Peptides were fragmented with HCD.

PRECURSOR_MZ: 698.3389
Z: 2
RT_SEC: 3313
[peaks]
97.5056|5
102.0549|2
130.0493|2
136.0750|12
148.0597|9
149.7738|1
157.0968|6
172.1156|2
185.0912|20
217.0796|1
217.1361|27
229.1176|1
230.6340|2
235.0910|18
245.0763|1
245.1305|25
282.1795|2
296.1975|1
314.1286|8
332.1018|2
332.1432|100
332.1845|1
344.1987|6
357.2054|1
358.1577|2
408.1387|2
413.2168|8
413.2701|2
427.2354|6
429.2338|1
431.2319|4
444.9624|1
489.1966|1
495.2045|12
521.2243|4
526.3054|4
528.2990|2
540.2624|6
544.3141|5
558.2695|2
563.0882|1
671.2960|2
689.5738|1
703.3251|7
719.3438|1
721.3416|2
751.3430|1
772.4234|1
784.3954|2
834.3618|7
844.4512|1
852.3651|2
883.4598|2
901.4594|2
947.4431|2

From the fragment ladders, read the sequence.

The precursor's neutral mass is 1394.663 Da, given m/z 698.3389 and charge 2+.

y series, read from the C-terminus, starting from water plus a proton (19.018):
y1 148.0597: +129.0419 = E
y2 235.0910: +87.0313 = S
y3 332.1432: +97.0522 = P
y4 495.2045: +163.0613 = Y
y 852.3651: +357.1606 = a gap that this step does not resolve
Spacing between the final y ion and MH+: 543.31 = a gap that this step does not resolve

Here is the b series, read from the N-terminus and starting from a proton (1.007):
b2 245.1305: +244.1232 = a gap that fits F + P, or L/I + M (order open)
b3 344.1987: +99.0682 = V
b4 431.2319: +87.0332 = S
b5 544.3141: +113.0822 = L/I
b7 772.4234: +228.1093 = a gap that fits D + L/I, or E + V, or M + P (order open)
b8 901.4594: +129.0360 = E

Partial sequence: <gap 244.1232>VSL<gap 228.1093>EYPSE. Each L may be isoleucine.

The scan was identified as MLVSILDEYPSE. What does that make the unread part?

244.1232 = ML (calculated 244.125)
228.1093 = LD (calculated 228.111)
The peptide's calculated mass is 1394.664 Da.

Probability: 99%
Annotated peaks:
148.0597,y1 +E
235.0910,y2 +S
332.1432,y3 +P
495.2045,y4 +Y
852.3651,y7 +LDE
245.1305,b2 +ML
344.1987,b3 +V
431.2319,b4 +S
544.3141,b5 +I
772.4234,b7 +LD
901.4594,b8 +E
130.0493,y1-H2O
217.0796,y2-H2O
413.2168,b4-H2O
526.3054,b5-H2O
883.4598,b8-H2O
217.1361,a2
157.0968,int. PS-CO
185.0912,int. PS
229.1176,int. LD
245.0763,int. DE
358.1577,int. LDE
408.1387,int. DEY
429.2338,int. SILD
521.2243,int. LDEY
102.0549,imm. E
136.0750,imm. Y